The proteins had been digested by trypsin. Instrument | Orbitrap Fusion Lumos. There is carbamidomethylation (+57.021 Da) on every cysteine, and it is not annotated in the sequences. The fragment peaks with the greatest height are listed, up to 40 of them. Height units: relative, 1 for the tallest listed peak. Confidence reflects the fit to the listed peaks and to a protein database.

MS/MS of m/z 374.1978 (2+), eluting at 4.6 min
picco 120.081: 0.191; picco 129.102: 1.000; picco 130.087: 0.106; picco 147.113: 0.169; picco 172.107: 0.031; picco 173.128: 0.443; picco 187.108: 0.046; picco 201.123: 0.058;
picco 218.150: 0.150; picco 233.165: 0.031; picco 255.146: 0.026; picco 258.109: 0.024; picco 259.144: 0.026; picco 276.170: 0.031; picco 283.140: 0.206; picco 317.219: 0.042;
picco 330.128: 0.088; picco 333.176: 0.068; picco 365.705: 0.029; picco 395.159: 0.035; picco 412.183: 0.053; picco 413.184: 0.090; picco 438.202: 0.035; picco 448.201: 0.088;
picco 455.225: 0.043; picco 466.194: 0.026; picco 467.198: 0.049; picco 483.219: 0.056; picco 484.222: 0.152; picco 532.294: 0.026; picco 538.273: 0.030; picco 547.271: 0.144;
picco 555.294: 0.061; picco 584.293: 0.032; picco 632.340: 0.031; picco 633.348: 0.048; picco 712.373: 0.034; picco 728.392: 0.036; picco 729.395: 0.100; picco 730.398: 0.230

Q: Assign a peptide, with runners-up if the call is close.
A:
1. SLVDDAK (confidence 0.98)

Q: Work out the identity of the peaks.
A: 129.102 y1-18 | 130.087 y1-17 | 147.113 y1 | 173.128 a2 | 201.123 b2 | 218.150 y2 | 330.128 VDD internal | 333.176 y3 | 448.201 y4 | 547.271 y5

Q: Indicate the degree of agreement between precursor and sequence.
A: The mass error is 0.0 ppm, as the calculated m/z is 374.1978.

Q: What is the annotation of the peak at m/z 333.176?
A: The peak at m/z 333.176 is the ion y3, which here means the last 3 residues (DAK), charge 1+.